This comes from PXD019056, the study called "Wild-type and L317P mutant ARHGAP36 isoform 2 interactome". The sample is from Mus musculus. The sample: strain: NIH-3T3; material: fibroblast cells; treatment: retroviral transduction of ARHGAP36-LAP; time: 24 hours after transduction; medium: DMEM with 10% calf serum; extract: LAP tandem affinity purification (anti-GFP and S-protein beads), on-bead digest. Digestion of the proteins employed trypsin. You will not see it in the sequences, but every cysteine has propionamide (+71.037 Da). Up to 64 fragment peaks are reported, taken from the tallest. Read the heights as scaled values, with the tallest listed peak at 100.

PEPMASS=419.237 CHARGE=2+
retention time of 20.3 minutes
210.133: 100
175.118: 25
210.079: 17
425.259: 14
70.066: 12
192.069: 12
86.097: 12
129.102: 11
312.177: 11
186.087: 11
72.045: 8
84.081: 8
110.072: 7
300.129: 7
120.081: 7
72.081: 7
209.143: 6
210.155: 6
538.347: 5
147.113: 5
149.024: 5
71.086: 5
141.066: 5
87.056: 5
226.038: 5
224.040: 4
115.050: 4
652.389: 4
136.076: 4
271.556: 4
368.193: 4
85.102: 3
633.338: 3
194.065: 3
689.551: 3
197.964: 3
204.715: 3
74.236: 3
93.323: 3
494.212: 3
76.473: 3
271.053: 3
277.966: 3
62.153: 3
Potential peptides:
* ANINLHR: moderate, 80%
* ANNILHR: very weak, 5%
Observed mass: 836.459 Da
Annotation (top candidate):
imm L/I	86.097
imm N	87.056
imm H	110.072
y1	175.118
b2	186.087
y2	312.177
y3	425.259
y5	652.389